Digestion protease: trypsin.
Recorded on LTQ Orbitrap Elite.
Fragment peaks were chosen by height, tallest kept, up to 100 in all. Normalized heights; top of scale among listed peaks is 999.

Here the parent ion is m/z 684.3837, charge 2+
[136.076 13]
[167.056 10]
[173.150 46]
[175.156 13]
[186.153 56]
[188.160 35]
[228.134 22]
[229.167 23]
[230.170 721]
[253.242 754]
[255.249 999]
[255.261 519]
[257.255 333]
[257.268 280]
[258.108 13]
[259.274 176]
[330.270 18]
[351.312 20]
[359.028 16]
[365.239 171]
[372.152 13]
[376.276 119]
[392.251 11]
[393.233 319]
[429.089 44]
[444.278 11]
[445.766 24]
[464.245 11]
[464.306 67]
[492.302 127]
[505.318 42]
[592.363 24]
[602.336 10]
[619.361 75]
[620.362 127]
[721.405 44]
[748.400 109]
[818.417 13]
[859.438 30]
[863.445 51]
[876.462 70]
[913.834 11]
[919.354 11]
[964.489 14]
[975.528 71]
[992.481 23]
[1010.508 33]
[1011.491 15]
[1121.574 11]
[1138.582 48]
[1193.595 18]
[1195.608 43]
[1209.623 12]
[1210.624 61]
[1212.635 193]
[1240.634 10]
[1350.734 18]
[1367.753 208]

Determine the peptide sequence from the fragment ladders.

For the precursor at m/z 684.3837 in charge state 2+, the neutral mass is 1366.753 Da.

From the C-terminus, the y series, with water plus one proton (19.018) as its origin:
y1 376.276: +357.258 = K(+229.16)
y2 505.318: +129.042 = E
y3 619.361: +114.043 = N
y4 748.400: +129.039 = E
y5 876.462: +128.062 = Q
y6 975.528: +99.066 = V
Difference between MH+ and the last y ion: 392.23 = Y with the terminal +229.16

b ions in order from the N-terminus, measured from a proton (1.007):
b1 393.233: +392.226 = Y with the terminal +229.16
b2 492.302: +99.069 = V
b3 620.362: +128.060 = Q
b5 863.445: +243.083 = perhaps D + Q, or E + N, or G + W (order unknown)
b6 992.481: +129.036 = E
The gap from the last b ion to the whole peptide (MH+, less water) is 357.27, which corresponds to K(+229.16)

Matched peptide: (+229.16)-YVQENEK(+229.16). Calculated mass: 1366.750 Da.

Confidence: near certain
Labelled peaks: {"230.17": "cleaved tag", "393.23": "b1", "1367.75": "precursor", "365.24": "a1", "492.30": "b2", "620.36": "b3", "376.28": "y1", "748.40": "y4", "619.36": "y3", "975.53": "y6", "876.46": "y5", "464.31": "a2", "863.45": "b5", "505.32": "y2", "859.44": "y5-NH3", "592.36": "a3", "992.48": "b6", "964.49": "a6", "136.08": "immonium Y", "372.15": "int(QEN)", "602.34": "y3-NH3"}